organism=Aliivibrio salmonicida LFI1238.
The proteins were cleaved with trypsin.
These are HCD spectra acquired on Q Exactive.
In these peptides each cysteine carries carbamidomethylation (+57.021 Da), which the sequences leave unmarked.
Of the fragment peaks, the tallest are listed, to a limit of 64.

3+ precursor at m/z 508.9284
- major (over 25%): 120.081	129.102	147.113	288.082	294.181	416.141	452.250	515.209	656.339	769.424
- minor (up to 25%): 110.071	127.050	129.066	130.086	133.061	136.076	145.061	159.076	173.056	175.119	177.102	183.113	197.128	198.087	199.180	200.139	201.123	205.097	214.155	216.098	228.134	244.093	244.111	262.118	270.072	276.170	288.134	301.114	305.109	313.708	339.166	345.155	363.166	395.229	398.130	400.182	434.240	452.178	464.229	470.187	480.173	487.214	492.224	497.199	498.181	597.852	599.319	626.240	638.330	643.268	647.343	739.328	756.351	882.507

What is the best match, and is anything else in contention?
- DGDQVQLIGFGTFK: 0.99

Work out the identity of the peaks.
120.081 -> immonium F; 129.102 -> y1-18; 130.086 -> y1-17; 145.061 -> a2; 147.113 -> y1; 159.076 -> GT internal; 173.056 -> b2; 177.102 -> GF-28 internal; 200.139 -> QV-28 internal; 205.097 -> GF internal; 216.098 -> DQ-28 internal; 228.134 -> QV internal; 244.093 -> DQ internal; 262.118 -> GFG internal; 270.072 -> b3-18; 276.170 -> y2-18; 288.082 -> b3; 294.181 -> y2; 301.114 -> GDQ internal; 363.166 -> GFGT internal; 395.229 -> y3; 398.130 -> b4-18; 400.182 -> GDQV internal; 416.141 -> b4; 434.240 -> y4-18; 452.250 -> y4; 487.214 -> a5; 497.199 -> b5-18; 498.181 -> b5-17; 515.209 -> b5; 599.319 -> y5; 626.240 -> b6-17; 638.330 -> y6-18; 643.268 -> b6; 656.339 -> y6; 739.328 -> b7-17; 756.351 -> b7; 769.424 -> y7; 882.507 -> y8

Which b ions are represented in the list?
b2, b3, b4, b5, b6 and b7.

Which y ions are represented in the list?
y1, y2, y3, y4, y5, y6, y7 and y8.

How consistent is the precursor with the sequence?
The calculated m/z equals 508.9279; accordingly, the error equals +0.9 ppm.